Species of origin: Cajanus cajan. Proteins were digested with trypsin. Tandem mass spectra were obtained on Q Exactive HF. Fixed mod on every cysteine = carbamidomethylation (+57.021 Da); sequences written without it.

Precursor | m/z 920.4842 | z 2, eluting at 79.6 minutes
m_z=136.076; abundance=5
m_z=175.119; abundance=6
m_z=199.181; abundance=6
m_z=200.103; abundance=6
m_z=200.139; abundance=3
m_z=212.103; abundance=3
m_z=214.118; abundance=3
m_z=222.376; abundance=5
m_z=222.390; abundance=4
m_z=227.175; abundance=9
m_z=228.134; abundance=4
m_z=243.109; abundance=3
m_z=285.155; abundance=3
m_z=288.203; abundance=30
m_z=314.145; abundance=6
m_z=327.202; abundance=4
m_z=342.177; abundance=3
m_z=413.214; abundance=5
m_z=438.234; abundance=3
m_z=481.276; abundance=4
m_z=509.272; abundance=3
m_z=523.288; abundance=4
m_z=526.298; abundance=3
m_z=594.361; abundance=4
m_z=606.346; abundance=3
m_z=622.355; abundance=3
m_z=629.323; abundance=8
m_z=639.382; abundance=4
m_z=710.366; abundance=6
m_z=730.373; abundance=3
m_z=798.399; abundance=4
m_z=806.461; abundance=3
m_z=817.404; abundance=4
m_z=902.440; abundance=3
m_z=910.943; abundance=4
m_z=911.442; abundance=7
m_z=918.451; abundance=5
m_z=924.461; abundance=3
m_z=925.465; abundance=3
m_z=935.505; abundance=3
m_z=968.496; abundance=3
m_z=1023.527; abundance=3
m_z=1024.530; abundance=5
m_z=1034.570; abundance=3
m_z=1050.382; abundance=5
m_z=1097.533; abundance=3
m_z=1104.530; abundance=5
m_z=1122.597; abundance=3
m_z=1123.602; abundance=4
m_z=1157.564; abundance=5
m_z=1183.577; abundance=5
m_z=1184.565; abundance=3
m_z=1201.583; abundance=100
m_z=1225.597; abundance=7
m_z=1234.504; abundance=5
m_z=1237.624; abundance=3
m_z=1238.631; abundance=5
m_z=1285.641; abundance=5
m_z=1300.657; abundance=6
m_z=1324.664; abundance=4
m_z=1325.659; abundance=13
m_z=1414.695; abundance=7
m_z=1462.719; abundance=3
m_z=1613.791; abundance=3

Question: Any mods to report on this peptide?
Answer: None.

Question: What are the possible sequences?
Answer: LLAQNVPWTSTPEDIR (0.99)

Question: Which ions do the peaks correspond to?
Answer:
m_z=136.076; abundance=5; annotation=?
m_z=175.119; abundance=6; annotation=y1
m_z=199.181; abundance=6; annotation=a2
m_z=200.103; abundance=6; annotation=internal-AQ
m_z=200.139; abundance=3; annotation=?
m_z=212.103; abundance=3; annotation=?
m_z=214.118; abundance=3; annotation=internal-NV
m_z=222.376; abundance=5; annotation=?
m_z=222.390; abundance=4; annotation=?
m_z=227.175; abundance=9; annotation=b2
m_z=228.134; abundance=4; annotation=?
m_z=243.109; abundance=3; annotation=internal-QN
m_z=285.155; abundance=3; annotation=?
m_z=288.203; abundance=30; annotation=y2
m_z=314.145; abundance=6; annotation=internal-AQN
m_z=327.202; abundance=4; annotation=?
m_z=342.177; abundance=3; annotation=internal-QNV
m_z=413.214; abundance=5; annotation=internal-AQNV
m_z=438.234; abundance=3; annotation=?
m_z=481.276; abundance=4; annotation=?
m_z=509.272; abundance=3; annotation=?
m_z=523.288; abundance=4; annotation=b5-NH3
m_z=526.298; abundance=3; annotation=?
m_z=594.361; abundance=4; annotation=?
m_z=606.346; abundance=3; annotation=?
m_z=622.355; abundance=3; annotation=b6-NH3
m_z=629.323; abundance=8; annotation=y5
m_z=639.382; abundance=4; annotation=b6
m_z=710.366; abundance=6; annotation=?
m_z=730.373; abundance=3; annotation=y6
m_z=798.399; abundance=4; annotation=y14-H2O^2+
m_z=806.461; abundance=3; annotation=?
m_z=817.404; abundance=4; annotation=y7
m_z=902.440; abundance=3; annotation=?
m_z=910.943; abundance=4; annotation=?
m_z=911.442; abundance=7; annotation=?
m_z=918.451; abundance=5; annotation=y8
m_z=924.461; abundance=3; annotation=?
m_z=925.465; abundance=3; annotation=?
m_z=935.505; abundance=3; annotation=?
m_z=968.496; abundance=3; annotation=?
m_z=1023.527; abundance=3; annotation=?
m_z=1024.530; abundance=5; annotation=?
m_z=1034.570; abundance=3; annotation=?
m_z=1050.382; abundance=5; annotation=?
m_z=1097.533; abundance=3; annotation=?
m_z=1104.530; abundance=5; annotation=y9
m_z=1122.597; abundance=3; annotation=?
m_z=1123.602; abundance=4; annotation=?
m_z=1157.564; abundance=5; annotation=?
m_z=1183.577; abundance=5; annotation=y10-H2O
m_z=1184.565; abundance=3; annotation=y10-NH3
m_z=1201.583; abundance=100; annotation=y10
m_z=1225.597; abundance=7; annotation=?
m_z=1234.504; abundance=5; annotation=?
m_z=1237.624; abundance=3; annotation=?
m_z=1238.631; abundance=5; annotation=?
m_z=1285.641; abundance=5; annotation=?
m_z=1300.657; abundance=6; annotation=y11
m_z=1324.664; abundance=4; annotation=?
m_z=1325.659; abundance=13; annotation=?
m_z=1414.695; abundance=7; annotation=y12
m_z=1462.719; abundance=3; annotation=?
m_z=1613.791; abundance=3; annotation=y14
Looks chimeric with: YTEHGMSEDLAYNNTVESITGTISK, 3+, precursor 920.76. Ions: y6 606.346, y8 806.461, y9 935.505, y10 1034.570, b9 1050.382, b11 1234.504